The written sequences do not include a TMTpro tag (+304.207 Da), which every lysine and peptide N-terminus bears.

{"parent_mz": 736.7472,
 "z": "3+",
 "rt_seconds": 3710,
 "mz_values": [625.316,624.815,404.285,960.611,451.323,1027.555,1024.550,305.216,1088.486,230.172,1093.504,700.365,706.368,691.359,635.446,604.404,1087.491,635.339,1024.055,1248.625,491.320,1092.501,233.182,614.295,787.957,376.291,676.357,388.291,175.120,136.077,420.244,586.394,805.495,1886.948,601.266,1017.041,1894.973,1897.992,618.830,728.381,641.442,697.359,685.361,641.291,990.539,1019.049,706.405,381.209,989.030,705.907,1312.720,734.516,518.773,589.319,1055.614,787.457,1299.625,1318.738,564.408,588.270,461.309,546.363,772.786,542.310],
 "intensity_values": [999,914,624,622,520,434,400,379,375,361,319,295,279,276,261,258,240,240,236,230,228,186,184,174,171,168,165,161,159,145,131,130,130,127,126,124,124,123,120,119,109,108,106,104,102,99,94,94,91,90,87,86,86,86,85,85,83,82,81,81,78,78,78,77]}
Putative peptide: SQDASSRPDPEVALK
Confidence in the match: 99%
Modifications: only the fixed ones; Precursor mass error: +7.0 ppm; Cleavages seen: 8 of 14; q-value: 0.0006; Species: Mus musculus; Order taken from the database: S1-D3, S5-R7, P8-D9, P10-E11
Fragment matches:
| m/z | ion |
|---|---|
| 625.316 | b9++ 13C |
| 624.815 | b9++ |
| 960.611 | y6 |
| 451.323 | y1 |
| 305.216 | tag ion |
| 706.368 | b4 |
| 635.446 | y3 |
| 635.339 | b3 |
| 1248.625 | b9 |
| 734.516 | y4 |
| 518.773 | b7++ |
| 787.457 | y12++ |
| 564.408 | y2 |

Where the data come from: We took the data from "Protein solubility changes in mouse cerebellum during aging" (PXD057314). Organism of origin: Mus musculus. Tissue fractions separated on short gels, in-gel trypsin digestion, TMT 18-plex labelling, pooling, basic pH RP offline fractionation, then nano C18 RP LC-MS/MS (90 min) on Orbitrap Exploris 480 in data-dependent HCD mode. Conditions of this sample: run type: fraction series; material: cerebellum; fraction: 54. Protease: trypsin. The measurements used Orbitrap Exploris 480 as the mass spectrometer and HCD for fragmentation.